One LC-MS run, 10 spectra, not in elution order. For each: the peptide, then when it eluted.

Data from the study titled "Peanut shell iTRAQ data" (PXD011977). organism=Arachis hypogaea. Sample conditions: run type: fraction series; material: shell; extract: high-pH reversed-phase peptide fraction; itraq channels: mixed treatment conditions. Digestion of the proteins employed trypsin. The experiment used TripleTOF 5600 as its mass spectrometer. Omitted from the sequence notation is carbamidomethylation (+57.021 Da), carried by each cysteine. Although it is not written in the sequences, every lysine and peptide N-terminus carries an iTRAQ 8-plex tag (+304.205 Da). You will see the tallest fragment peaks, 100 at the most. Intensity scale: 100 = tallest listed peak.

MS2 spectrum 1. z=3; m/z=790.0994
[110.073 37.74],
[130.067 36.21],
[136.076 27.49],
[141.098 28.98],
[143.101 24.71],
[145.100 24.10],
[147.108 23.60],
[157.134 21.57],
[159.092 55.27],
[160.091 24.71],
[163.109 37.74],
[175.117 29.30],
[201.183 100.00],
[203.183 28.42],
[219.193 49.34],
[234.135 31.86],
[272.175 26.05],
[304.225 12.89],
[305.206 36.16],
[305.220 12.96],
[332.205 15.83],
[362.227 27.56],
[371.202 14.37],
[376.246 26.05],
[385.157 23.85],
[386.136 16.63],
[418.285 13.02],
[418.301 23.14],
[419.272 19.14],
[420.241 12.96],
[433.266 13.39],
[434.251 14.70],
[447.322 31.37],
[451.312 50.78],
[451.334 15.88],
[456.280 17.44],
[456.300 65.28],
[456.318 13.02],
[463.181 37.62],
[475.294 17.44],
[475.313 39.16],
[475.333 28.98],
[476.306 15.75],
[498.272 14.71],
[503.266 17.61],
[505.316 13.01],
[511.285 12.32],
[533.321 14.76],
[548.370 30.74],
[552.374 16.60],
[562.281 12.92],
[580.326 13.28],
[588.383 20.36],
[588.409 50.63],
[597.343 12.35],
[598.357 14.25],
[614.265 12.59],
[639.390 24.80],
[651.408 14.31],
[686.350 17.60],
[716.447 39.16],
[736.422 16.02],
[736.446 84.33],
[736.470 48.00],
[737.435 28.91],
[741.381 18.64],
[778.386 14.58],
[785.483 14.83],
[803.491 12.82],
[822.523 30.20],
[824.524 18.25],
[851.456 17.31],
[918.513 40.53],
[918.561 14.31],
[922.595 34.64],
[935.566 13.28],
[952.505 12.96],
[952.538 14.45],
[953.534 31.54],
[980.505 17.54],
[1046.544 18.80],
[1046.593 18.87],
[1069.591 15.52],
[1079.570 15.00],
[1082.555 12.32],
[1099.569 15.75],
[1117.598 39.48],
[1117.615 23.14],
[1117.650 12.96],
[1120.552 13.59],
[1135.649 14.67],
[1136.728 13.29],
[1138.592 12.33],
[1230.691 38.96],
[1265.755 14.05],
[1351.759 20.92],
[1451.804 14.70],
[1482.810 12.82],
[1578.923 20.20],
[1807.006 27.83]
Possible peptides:
* GILQSDQALWTDPSTK, 99%
Labelled peaks: {"y1": 451.31, "y2": 552.37, "y3": 639.39, "y4": 736.45, "y5": 851.46, "y6": 952.54, "y7": 1138.59, "b1": 362.23, "b2": 475.31, "b3": 588.41, "b4": 716.45, "b5": 803.49, "b6": 918.51, "b7": 1046.59, "b8": 1117.62, "b9": 1230.69, "b5-H2O": 785.48, "a2": 447.32, "immonium W": 159.09}
RT (min): 28.7

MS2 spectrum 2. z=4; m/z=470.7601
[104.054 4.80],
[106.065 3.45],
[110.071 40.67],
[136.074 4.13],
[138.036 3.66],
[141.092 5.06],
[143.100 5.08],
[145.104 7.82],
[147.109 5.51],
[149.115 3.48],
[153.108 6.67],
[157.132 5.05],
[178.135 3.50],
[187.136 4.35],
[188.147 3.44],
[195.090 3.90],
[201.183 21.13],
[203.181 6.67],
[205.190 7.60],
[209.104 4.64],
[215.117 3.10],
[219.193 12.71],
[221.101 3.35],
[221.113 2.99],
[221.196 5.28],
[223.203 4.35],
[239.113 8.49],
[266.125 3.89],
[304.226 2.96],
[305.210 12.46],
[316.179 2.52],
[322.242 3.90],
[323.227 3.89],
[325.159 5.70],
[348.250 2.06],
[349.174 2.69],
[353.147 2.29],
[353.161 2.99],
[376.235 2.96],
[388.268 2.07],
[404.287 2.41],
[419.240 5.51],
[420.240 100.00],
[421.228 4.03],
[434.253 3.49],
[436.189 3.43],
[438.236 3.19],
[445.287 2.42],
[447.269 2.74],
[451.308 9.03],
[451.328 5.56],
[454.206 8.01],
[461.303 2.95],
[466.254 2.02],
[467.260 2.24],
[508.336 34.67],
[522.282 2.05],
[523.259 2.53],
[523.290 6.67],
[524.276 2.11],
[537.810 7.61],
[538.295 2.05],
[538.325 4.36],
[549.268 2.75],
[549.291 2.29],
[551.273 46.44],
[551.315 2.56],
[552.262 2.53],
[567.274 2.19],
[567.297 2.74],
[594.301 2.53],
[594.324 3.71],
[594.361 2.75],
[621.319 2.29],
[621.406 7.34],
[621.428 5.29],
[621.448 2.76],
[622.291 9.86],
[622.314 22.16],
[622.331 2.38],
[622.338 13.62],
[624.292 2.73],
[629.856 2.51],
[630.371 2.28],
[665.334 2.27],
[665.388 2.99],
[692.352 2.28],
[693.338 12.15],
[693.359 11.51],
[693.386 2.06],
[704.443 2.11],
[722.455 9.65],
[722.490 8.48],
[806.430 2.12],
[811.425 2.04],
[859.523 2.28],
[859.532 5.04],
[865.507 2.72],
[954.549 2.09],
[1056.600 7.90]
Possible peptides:
* DMAALSGAHTIGK, 99%
Labelled peaks: {"y1": 451.31, "y2": 508.34, "y3": 621.43, "y4": 722.46, "y5": 859.53, "y8++": 537.81, "y9++": 594.36, "y11++": 665.39, "b1": 420.24, "b2": 551.27, "b3": 622.31, "b4": 693.36, "b5": 806.43, "y4-H2O": 704.44, "y8-H2O": 1056.60, "b10-H2O++": 621.32, "a2": 523.29, "a3": 594.32, "precursor-H2O++++": 466.25, "int. HT-H2O": 221.10, "int. HT": 239.11, "int. GAH": 266.13, "immonium M": 104.05, "immonium H": 110.07, "whole tag": 305.21}
RT (min): 13.6

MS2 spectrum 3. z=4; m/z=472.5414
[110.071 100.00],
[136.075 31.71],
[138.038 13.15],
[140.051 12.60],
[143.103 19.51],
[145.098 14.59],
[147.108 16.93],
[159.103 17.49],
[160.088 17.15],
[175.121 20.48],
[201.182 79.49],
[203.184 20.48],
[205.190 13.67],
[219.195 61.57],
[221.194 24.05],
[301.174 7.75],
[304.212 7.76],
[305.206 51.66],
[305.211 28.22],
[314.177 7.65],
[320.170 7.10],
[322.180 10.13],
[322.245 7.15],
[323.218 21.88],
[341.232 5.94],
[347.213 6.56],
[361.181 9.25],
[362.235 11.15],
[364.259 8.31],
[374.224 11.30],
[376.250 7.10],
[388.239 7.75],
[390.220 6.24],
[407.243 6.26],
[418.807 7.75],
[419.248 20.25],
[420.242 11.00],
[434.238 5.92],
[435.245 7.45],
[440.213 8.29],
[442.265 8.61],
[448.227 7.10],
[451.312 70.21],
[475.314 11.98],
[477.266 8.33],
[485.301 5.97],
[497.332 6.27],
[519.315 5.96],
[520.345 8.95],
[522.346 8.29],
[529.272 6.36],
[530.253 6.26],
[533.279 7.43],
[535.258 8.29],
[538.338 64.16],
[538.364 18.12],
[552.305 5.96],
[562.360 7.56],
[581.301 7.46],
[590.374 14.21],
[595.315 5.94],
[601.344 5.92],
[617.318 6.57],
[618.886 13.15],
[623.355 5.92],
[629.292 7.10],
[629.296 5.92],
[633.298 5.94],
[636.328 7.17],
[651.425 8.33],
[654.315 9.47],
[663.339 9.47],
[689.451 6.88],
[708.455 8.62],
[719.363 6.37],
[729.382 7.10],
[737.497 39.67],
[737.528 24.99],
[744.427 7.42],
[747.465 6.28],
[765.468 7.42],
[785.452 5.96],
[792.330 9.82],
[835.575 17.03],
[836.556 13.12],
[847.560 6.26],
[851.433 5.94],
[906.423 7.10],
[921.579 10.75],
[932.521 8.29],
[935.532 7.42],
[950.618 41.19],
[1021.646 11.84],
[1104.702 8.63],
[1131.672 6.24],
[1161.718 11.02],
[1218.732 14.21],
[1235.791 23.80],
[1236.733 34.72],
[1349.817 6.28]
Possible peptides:
* KVNATGGLSK, 99%
Labelled peaks: {"y1": 451.31, "y2": 538.34, "y3": 651.43, "y4": 708.46, "y5": 765.47, "b1": 737.50, "b2": 836.56, "b3": 950.62, "b4": 1021.65, "b6++": 590.37, "b7": 1236.73, "b7++": 618.89, "b8": 1349.82, "y2-H2O": 520.35, "y5-H2O": 747.47, "b5-H2O": 1104.70, "b6-H2O": 1161.72, "b7-H2O": 1218.73, "whole tag": 305.21}
RT (min): 6.5

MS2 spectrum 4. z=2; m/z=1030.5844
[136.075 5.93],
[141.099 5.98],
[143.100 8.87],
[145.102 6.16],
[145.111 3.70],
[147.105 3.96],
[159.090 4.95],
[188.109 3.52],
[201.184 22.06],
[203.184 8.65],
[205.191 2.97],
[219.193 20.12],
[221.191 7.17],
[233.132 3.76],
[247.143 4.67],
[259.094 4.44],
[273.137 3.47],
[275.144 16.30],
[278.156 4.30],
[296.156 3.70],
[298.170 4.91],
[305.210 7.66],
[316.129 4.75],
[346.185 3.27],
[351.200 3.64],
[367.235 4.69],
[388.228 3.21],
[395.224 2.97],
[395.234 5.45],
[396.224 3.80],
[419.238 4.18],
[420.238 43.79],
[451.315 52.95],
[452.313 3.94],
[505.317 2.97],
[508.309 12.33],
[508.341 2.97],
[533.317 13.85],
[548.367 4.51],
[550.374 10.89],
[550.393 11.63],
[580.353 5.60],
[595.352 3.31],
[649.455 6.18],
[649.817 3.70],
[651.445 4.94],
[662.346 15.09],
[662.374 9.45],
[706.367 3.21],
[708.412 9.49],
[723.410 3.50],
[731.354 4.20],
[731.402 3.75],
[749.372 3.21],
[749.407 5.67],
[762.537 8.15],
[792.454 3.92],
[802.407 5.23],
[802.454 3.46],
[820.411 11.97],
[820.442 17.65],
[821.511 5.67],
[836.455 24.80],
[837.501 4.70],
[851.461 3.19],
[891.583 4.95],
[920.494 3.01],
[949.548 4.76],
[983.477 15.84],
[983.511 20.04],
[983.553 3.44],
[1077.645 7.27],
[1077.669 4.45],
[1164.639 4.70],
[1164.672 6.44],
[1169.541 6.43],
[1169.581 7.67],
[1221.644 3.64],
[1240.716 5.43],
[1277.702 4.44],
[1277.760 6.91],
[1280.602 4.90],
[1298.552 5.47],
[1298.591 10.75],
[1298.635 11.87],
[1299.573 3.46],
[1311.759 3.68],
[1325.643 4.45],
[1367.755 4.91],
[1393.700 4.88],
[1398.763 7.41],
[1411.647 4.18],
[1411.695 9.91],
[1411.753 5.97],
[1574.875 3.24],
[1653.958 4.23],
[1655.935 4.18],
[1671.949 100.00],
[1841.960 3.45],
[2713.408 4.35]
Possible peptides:
* DIESAYWELVVK, 99%
Labelled peaks: {"y1": 451.32, "y2": 550.39, "y3": 649.46, "y4": 762.54, "y5": 891.58, "y6": 1077.67, "y7": 1240.72, "y8": 1311.76, "b1": 420.24, "b2": 533.32, "b3": 662.37, "b4": 749.41, "b5": 820.44, "b6": 983.51, "b7": 1169.58, "b8": 1298.64, "b9": 1411.70, "b4-H2O": 731.40, "b8-H2O": 1280.60, "b9-H2O": 1393.70, "immonium Y": 136.08, "immonium W": 159.09}
RT (min): 44.4

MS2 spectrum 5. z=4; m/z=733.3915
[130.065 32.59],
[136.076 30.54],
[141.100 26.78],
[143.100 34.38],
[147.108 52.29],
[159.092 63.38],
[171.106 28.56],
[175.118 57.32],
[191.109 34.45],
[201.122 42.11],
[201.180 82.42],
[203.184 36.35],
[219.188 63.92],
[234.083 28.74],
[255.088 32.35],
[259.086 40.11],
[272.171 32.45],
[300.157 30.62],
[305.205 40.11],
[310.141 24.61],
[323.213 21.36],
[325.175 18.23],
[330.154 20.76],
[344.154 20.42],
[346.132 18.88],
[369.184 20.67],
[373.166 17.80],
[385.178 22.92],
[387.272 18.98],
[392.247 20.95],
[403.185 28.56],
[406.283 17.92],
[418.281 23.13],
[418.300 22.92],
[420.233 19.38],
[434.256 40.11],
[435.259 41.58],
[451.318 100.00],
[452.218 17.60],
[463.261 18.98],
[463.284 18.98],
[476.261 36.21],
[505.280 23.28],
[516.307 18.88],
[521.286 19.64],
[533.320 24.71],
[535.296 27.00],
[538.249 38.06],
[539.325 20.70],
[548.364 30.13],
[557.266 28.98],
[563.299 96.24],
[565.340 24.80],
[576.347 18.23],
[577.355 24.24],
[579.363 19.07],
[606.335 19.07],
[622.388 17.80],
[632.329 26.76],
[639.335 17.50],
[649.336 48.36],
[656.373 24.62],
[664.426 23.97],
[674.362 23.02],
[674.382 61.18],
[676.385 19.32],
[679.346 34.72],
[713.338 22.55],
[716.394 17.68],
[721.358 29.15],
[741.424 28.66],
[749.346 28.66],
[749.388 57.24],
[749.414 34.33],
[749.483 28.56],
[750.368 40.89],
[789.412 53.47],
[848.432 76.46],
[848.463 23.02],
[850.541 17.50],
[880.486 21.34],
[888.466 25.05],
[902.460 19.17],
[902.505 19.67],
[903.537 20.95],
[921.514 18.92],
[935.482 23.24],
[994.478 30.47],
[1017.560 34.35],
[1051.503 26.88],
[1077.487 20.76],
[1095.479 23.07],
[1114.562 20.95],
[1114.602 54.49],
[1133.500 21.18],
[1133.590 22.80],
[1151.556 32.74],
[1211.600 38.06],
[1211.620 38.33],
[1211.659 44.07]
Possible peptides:
* EEWVSDTVTAVVVPPDIDSAEIVR, 99%
Labelled peaks: {"y1": 175.12, "y3": 387.27, "y4": 516.31, "y6": 674.38, "y7": 789.41, "y8": 902.51, "y10": 1114.56, "y11": 1211.62, "b1": 434.26, "b2": 563.30, "b3": 749.39, "b4": 848.43, "b5": 935.48, "b7": 1151.56, "y6-H2O": 656.37, "a2": 535.30, "int. PPD": 310.14, "int. VSDT": 403.19, "int. PPDID": 538.25, "immonium W": 159.09}
RT (min): 53.5

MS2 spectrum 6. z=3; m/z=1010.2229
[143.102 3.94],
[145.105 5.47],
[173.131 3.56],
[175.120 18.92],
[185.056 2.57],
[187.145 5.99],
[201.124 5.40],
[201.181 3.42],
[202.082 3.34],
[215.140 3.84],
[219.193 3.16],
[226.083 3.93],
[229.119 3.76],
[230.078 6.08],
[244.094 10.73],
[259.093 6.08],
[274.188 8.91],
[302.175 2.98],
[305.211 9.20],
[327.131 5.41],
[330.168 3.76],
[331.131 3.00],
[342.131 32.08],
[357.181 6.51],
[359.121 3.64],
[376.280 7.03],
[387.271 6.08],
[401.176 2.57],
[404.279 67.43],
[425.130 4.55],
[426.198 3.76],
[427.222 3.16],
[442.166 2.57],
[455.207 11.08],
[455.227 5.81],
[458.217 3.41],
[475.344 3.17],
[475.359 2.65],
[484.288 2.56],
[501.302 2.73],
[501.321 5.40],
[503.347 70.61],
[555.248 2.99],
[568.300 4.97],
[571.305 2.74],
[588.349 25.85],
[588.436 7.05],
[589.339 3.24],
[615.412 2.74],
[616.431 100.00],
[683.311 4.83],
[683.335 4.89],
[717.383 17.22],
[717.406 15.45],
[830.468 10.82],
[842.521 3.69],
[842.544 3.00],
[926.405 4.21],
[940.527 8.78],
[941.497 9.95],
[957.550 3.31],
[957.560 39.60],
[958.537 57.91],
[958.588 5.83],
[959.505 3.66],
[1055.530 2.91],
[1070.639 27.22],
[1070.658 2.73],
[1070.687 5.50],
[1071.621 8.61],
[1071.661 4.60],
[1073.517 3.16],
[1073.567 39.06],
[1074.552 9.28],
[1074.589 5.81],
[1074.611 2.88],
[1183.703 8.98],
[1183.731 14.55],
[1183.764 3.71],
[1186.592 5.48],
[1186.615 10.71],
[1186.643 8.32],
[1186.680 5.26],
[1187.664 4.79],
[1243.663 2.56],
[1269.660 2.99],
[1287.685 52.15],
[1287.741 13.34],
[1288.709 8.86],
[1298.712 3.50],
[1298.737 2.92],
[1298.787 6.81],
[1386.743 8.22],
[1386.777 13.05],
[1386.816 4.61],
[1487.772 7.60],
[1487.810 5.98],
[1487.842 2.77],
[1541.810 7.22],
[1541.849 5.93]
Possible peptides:
* VVLPEDLIDNETVTLDQIESNIVR, 99%
Labelled peaks: {"y1": 175.12, "y2": 274.19, "y3": 387.27, "y4": 501.32, "y5": 588.35, "y6": 717.38, "y7": 830.47, "y8": 958.54, "y9": 1073.57, "y10": 1186.64, "y11": 1287.69, "y12": 1386.74, "y13": 1487.81, "b1": 404.28, "b2": 503.35, "b3": 616.43, "b5": 842.52, "b6": 957.56, "b7": 1070.64, "b8": 1183.73, "b9": 1298.74, "b11": 1541.85, "y4-NH3": 484.29, "y8-H2O": 940.53, "y8-NH3": 941.50, "y9-H2O": 1055.53, "y11-H2O": 1269.66, "a1": 376.28, "a2": 475.36, "a3": 588.44, "int. TL-CO": 187.15, "int. TV": 201.12, "int. SN": 202.08, "int. TL": 215.14, "int. NE-H2O": 226.08, "int. DL": 229.12, "int. DN": 230.08, "int. NE": 244.09, "int. ETV": 330.17, "int. PED": 342.13, "int. DNE": 359.12, "int. PEDLI": 568.30, "whole tag": 305.21}
RT (min): 59.9

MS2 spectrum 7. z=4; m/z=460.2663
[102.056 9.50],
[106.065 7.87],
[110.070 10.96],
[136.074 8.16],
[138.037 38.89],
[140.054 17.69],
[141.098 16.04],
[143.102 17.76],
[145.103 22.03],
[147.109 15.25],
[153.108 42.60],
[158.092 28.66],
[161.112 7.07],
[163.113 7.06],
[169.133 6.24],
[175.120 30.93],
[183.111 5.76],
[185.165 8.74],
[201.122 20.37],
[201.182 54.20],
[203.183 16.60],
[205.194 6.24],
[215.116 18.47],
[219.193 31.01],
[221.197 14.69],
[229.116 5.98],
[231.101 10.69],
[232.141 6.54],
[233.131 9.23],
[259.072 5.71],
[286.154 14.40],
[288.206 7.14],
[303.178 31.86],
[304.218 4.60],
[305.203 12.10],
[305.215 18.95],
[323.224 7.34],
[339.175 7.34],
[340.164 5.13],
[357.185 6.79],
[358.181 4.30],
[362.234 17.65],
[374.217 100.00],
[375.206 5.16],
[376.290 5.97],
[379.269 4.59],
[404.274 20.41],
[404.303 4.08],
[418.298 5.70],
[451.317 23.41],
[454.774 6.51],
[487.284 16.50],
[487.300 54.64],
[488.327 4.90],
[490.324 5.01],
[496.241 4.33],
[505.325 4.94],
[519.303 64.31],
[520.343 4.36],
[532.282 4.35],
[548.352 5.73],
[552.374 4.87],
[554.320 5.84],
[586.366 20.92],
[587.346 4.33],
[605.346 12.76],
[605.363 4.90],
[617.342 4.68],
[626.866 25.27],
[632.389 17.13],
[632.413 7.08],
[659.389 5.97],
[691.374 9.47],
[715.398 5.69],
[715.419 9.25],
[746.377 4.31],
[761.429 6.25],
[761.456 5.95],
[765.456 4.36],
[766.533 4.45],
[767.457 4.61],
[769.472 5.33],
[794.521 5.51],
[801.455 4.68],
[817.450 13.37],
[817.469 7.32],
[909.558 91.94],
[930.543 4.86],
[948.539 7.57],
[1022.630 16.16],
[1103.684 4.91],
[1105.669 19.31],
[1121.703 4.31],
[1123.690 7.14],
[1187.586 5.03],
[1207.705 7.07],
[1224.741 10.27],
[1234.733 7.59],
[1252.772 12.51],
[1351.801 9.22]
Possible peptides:
* GKDITEVIAAGR, 90%
Labelled peaks: {"y1": 175.12, "y2": 232.14, "y3": 303.18, "y4": 374.22, "y5": 487.30, "y6": 586.37, "y7": 715.42, "b1": 362.23, "b2": 794.52, "b3": 909.56, "b4": 1022.63, "b5": 1123.69, "b6++": 626.87, "b7": 1351.80, "y1-NH3": 158.09, "y2-NH3": 215.12, "y3-NH3": 286.15, "y4-NH3": 357.19, "b5-H2O": 1105.67, "b6-H2O": 1234.73, "a2": 766.53, "immonium E": 102.06, "whole tag": 305.22}
RT (min): 16.1

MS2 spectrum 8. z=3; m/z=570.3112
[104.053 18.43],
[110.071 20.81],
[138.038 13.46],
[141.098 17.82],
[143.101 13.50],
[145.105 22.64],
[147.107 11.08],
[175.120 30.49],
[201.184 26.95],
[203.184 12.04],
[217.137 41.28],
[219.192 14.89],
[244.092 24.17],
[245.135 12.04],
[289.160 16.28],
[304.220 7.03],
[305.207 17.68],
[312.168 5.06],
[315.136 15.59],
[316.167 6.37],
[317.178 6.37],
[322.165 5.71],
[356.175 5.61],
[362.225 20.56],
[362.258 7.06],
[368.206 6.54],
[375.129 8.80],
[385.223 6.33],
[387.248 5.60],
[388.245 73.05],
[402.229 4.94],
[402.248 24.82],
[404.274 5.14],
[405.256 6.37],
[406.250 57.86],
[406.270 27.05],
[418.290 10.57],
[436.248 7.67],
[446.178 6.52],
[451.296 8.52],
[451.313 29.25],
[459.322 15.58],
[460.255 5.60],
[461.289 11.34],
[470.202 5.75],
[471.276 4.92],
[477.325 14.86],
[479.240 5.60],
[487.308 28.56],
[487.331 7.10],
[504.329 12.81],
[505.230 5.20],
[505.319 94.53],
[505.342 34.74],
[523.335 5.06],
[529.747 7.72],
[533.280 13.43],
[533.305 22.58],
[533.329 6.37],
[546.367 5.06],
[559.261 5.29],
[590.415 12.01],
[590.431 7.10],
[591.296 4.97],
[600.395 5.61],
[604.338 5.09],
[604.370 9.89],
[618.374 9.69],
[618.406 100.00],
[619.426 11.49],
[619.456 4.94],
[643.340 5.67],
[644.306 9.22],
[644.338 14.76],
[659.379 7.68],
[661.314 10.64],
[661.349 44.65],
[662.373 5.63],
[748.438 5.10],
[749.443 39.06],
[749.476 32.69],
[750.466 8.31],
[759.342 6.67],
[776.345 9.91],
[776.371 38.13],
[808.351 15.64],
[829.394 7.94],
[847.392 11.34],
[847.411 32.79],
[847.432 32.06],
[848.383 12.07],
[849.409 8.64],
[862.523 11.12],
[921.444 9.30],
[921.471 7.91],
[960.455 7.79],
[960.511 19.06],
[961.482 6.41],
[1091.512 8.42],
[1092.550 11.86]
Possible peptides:
* TVLMLADQMINR, 99%
Labelled peaks: {"y1": 175.12, "y2": 289.16, "y3": 402.25, "y4": 533.28, "y5": 661.35, "y6": 776.37, "y7": 847.41, "y8": 960.51, "b2": 505.32, "b3": 618.41, "b4": 749.44, "b5": 862.52, "y3-NH3": 385.22, "y5-NH3": 644.31, "y6-NH3": 759.34, "y7-H2O": 829.39, "y11-H2O++": 643.34, "b3-H2O": 600.40, "a2": 477.33, "a3": 590.42, "int. MLA": 316.17, "int. DQM": 375.13, "immonium M": 104.05}
RT (min): 48.7

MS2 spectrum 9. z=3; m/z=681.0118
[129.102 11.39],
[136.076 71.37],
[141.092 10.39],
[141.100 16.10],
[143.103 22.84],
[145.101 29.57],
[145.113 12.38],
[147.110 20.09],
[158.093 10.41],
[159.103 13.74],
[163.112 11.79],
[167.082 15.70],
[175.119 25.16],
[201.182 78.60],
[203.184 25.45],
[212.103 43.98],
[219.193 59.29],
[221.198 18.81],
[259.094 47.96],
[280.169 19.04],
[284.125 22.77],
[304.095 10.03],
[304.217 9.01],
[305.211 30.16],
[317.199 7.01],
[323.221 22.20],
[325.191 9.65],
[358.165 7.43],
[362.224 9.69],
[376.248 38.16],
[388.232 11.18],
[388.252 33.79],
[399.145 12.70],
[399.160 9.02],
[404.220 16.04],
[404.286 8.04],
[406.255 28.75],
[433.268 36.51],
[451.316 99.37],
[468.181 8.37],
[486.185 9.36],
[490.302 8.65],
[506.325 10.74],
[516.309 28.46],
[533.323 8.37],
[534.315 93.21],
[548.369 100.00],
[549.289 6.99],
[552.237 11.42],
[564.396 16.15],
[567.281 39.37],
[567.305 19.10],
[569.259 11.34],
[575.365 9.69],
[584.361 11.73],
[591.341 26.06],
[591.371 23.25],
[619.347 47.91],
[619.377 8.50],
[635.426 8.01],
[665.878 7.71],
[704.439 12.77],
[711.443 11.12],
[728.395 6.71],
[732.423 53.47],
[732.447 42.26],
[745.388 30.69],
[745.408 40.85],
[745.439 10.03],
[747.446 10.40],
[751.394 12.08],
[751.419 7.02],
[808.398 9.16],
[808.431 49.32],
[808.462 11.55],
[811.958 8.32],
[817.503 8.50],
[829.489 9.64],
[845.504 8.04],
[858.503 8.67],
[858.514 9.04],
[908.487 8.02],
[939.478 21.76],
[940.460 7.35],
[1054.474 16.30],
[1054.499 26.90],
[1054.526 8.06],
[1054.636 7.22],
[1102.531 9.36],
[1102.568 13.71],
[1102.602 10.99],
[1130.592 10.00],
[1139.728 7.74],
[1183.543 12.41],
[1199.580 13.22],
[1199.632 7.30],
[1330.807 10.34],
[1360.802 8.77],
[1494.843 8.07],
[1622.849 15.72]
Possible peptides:
* TQPNIEDMGALYSAAR, 99%
Labelled peaks: {"y1": 175.12, "y3": 317.20, "y3++": 159.10, "y4": 404.22, "y5": 567.28, "y7": 751.42, "y8": 808.43, "y9": 939.48, "y10": 1054.50, "y11": 1183.54, "b1": 406.26, "b2": 534.32, "b4": 745.41, "b5": 858.50, "b7": 1102.57, "y1-NH3": 158.09, "b2-H2O": 516.31, "b4-NH3": 728.40, "a2": 506.33, "int. DMG": 304.10, "int. PNIED": 569.26, "immonium Y": 136.08, "whole tag": 305.21}
RT (min): 29.4

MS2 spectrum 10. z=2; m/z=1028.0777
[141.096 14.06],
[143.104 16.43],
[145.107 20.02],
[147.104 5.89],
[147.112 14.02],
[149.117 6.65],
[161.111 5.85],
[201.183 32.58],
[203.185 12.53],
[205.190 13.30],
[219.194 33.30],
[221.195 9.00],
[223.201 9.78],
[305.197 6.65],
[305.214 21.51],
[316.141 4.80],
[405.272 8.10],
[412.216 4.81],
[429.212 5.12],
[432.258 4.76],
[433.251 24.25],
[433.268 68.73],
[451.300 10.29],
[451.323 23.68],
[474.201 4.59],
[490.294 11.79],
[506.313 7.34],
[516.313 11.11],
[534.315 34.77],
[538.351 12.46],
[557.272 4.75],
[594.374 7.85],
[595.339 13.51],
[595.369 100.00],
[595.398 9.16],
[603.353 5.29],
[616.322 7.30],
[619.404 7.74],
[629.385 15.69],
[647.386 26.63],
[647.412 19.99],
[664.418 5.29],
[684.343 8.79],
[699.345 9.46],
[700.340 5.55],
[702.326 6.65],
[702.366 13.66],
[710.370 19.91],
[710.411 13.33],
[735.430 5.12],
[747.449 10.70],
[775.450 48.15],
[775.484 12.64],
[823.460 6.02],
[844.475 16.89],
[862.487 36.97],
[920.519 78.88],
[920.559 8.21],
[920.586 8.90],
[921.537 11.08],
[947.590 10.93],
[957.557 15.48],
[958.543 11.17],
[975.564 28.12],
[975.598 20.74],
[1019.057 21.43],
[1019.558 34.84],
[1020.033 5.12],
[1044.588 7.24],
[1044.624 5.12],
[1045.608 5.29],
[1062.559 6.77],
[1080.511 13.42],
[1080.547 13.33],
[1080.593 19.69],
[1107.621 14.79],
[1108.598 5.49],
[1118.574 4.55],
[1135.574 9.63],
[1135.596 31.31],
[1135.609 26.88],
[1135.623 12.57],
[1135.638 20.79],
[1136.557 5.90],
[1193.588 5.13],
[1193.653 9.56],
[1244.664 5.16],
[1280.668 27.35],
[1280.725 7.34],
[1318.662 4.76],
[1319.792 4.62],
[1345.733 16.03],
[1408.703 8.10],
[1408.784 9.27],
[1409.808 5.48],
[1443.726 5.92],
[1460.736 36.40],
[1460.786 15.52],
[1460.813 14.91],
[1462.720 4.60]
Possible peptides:
* QTLQSLCPIDGSK, 99%
Labelled peaks: {"y1": 451.32, "y2": 538.35, "y3": 595.37, "y4": 710.41, "y6": 920.52, "y7": 1080.55, "y8": 1193.65, "y9": 1280.67, "b1": 433.27, "b2": 534.32, "b3": 647.41, "b4": 775.45, "b5": 862.49, "b6": 975.56, "b7": 1135.61, "b9": 1345.73, "b10": 1460.79, "y7-H2O": 1062.56, "b2-H2O": 516.31, "b3-H2O": 629.39, "b5-H2O": 844.48, "b6-H2O": 957.56, "b6-NH3": 958.54, "b7-NH3": 1118.57, "b10-NH3": 1443.73, "a1": 405.27, "a2": 506.31, "a3": 619.40, "precursor-H2O++": 1019.06, "precursor-NH3++": 1019.56}
RT (min): 17.6